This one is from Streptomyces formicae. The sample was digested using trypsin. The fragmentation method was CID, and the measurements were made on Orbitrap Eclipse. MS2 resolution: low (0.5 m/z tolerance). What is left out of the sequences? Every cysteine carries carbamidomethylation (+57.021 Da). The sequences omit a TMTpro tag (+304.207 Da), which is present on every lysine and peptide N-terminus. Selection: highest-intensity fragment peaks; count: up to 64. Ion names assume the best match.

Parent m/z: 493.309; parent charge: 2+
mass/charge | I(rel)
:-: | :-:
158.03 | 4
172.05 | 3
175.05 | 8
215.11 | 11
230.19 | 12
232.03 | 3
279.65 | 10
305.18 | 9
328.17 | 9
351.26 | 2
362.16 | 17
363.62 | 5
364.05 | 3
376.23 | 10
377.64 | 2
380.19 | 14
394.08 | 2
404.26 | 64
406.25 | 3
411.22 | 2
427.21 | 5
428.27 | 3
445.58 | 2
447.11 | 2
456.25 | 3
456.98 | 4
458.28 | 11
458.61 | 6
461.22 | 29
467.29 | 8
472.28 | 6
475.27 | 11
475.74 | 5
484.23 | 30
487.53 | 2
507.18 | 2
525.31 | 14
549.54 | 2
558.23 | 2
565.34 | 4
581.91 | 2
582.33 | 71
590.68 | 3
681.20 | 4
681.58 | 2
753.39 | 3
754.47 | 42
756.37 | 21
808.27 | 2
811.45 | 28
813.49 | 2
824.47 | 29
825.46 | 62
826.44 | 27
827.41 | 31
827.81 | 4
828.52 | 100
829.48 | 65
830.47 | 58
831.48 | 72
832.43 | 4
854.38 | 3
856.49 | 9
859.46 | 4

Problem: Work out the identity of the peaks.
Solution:
mz,ion
158.03,y1-NH3
175.05,y1
215.11,y2-NH3 or y4++
232.03,y2
376.23,a1
404.26,b1
411.22,y4-NH3
461.22,b2
484.23,p-H2O++
525.31,y5
565.34,y6-NH3
582.33,y6
754.47,b5
811.45,b6

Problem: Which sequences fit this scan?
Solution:
- VGPPVGR (high)